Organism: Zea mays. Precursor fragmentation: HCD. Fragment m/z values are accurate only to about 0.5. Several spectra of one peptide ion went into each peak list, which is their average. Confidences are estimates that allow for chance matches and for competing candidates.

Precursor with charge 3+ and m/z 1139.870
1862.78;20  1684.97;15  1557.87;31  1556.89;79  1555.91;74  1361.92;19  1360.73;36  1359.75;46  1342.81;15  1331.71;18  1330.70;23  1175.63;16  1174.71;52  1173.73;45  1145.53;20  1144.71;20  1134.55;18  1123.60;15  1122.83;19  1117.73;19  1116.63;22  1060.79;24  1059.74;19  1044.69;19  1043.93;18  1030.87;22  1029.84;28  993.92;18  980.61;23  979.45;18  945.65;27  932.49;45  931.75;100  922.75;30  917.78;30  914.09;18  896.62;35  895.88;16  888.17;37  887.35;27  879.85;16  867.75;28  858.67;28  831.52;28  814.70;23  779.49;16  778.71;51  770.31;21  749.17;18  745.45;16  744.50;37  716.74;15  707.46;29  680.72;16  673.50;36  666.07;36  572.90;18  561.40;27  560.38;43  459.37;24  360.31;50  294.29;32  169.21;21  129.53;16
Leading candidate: HRPSSGSNSSFWTTN[+0.9840]SGAPVWNNNSALTVGQR (confidence 50%) or HRPSSGSN[+0.9840]SSFWTTNSGAPVWNNNSALTVGQR (confidence 45%)
Protein match: Catalase isozyme 1 (CAT1, P18122)
Species: Zea mays
Peak annotations under the best match: 294.29 [b2], 360.31 [y3], 459.37 [y4], 560.38 [y5], 572.90 [b11²⁺], 666.07 [b12²⁺], 673.50 [y6], 680.72 [y12²⁺], 716.74 [b13²⁺], 744.50 [y7], 745.45 [y7 iso1], 749.17 [b21³⁺], 778.71 [y14²⁺], 831.52 [y8], 896.62 [b17²⁺], 931.75 [b18²⁺], 945.65 [y9], 979.45 [b10-H2O], 980.61 [b19²⁺], 993.92 [y19²⁺], 1044.69 [y20²⁺], 1059.74 [y10], 1116.63 [a11], 1144.71 [b11], 1173.73 [y11], 1330.70 [b12], 1331.71 [b12 iso1], 1342.81 [y12-NH3], 1359.75 [y12], 1360.73 [y12 iso1], 1555.91 [y14], 1556.89 [y14 iso1], 1862.78 [b18]